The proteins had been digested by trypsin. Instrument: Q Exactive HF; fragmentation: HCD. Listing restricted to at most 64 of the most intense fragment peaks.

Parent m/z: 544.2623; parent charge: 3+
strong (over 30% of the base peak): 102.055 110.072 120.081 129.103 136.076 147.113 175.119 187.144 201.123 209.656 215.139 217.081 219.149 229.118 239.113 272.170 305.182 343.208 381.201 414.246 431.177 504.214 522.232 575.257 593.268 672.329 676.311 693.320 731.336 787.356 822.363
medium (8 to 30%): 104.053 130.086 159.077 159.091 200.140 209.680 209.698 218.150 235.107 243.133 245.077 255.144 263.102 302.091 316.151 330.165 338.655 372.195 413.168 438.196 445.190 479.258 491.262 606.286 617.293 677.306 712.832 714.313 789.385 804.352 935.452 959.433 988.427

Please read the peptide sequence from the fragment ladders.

Neutral mass 1629.765 Da (precursor m/z 544.2623, 3+).

y series, read from the C-terminus, beginning at water plus a proton (19.018):
y1 175.119: +156.101 = R
y2 272.170: +97.051 = P
y3 343.208: +71.038 = A
y4 414.246: +71.038 = A
y6 672.329: +258.083 = a gap consistent with E + E
y7 787.356: +115.027 = D
The last y ion falls 843.42 short of MH+, which corresponds to an unresolved gap

b ions in order from the N-terminus, measured from a proton (1.007):
b 504.214: +503.207 = an unresolved gap
b 617.293: +113.079 = L/I
b 731.336: +114.043 = N

Across the two ladders, b 731.336 to the complement of y 787.356: 113.09 = L/I

Sequence with mass gaps: [gap 503.207]LNLD[gap 258.083]AAPR. L stands for leucine or isoleucine, which have the same mass.

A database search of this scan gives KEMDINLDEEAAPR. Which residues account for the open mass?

503.207: KEMD, 503.205 by calculation
258.083: EE, 258.085 by calculation
Whole peptide: calculated 1629.767 Da, measured 1629.765.

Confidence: high
What each peak is: 102.055 [imm E]; 104.053 [imm M]; 175.119 [y1]; 255.144 [y2-NH3]; 272.170 [y2]; 343.208 [y3]; 414.246 [y4]; 504.214 [b4]; 617.293 [b5]; 672.329 [y6]; 714.313 [b6-NH3]; 731.336 [b6]; 787.356 [y7]